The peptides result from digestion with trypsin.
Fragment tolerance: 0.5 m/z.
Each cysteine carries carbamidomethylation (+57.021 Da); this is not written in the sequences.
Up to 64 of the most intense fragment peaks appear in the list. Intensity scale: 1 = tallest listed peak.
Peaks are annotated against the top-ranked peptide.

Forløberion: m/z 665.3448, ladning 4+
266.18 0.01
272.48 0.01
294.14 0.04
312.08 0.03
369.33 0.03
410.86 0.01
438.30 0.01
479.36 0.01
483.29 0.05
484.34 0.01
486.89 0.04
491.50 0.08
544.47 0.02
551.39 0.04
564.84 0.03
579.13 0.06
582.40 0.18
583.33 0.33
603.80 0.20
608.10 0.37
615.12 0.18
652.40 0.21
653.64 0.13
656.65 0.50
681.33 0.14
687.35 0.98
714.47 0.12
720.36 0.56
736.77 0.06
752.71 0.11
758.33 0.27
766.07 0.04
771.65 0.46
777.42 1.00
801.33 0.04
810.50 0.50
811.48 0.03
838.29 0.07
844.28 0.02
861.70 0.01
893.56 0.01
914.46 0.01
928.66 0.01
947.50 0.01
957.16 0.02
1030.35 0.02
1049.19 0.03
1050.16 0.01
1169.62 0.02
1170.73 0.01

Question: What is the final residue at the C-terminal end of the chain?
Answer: Lysine [K].

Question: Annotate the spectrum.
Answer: 312.08 = b3-18 | 369.33 = b4-18 | 483.29 = b5-18 | 484.34 = b5-18 iso1 | 486.89 = y9(2+) | 491.50 = y13(3+) | 544.47 = y5 | 551.39 = y10(2+) | 582.40 = b6-18 or b16(3+) | 583.33 = b6-17 | 615.12 = y16(3+) | 687.35 = y18(3+) | 714.47 = y19-18(3+) or y19-17(3+) | 720.36 = y19(3+) | 736.77 = y13(2+) | 758.33 = y20(3+) | 777.42 = y21(3+) | 810.50 = y22(3+) | 1049.19 = b19-18(2+) | 1169.62 = b11-18 | 1170.73 = b11-18 iso1

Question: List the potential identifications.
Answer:
* ETVGNVTDNKELEKEGQQDKVIGK 99%

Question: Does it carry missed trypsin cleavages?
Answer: The sequence shows 3: after K10, K14 and K20.

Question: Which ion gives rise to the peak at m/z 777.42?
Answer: Identity of m/z 777.42: y21(3+) - the last 21 residues (GNVTDNKELEKEGQQDKVIGK), charge 3+.

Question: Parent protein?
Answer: Uncharacterized protein (NWMN_1527, A0A0H3K8J1), residues 16 to 39.